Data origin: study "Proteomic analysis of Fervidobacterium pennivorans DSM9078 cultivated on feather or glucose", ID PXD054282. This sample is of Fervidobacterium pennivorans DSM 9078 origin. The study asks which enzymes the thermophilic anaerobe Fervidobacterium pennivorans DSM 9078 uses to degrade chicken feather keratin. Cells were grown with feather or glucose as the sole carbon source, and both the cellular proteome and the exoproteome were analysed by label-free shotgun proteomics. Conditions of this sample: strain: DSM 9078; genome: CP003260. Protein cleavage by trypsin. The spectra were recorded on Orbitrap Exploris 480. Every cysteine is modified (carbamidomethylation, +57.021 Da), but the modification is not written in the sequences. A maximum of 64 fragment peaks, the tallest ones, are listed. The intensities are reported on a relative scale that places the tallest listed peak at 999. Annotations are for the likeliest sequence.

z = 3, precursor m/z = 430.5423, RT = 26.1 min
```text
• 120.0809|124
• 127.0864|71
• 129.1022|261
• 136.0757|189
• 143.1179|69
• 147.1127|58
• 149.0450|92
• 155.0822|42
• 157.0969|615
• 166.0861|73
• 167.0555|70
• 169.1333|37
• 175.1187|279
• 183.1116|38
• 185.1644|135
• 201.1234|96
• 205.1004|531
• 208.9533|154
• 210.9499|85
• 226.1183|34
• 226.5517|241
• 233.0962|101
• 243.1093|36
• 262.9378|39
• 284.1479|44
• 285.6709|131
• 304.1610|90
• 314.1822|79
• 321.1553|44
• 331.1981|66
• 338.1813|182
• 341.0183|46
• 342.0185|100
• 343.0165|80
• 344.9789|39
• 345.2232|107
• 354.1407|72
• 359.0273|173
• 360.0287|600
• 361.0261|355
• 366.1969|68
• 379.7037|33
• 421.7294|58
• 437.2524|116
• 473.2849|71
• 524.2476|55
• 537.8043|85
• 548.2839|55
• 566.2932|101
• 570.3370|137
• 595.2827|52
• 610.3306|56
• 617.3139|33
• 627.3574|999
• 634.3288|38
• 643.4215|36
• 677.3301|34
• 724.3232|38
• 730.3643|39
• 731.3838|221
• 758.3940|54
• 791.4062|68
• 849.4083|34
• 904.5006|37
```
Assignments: 175.1187 -> y1 +R, 338.1813 -> y2 +Y, 437.2524 -> y3 +V, 566.2932 -> y4 +E, 354.1407 -> b3 +SEH, 524.2476 -> b5 +LG, 595.2827 -> b6 +A, 724.3232 -> b7 +E, 321.1553 -> y2-NH3, 548.2839 -> y4-H2O, 677.3301 -> y5-H2O, 136.0757 -> imm(Y)
Call: SEHLGAEEVYR (0.90)
Modified residues: none
Chemical formula: C55H84N16O20
Theoretical neutral mass: 1288.6048 Da
Precursor error: +0.2 ppm
Share of listed intensity explained: 15%
Protein: Fe2+/Zn2+ uptake regulation protein (Ferpe_0938, H9UC05)
Stretches of unproven order: S1-H3, L4-G5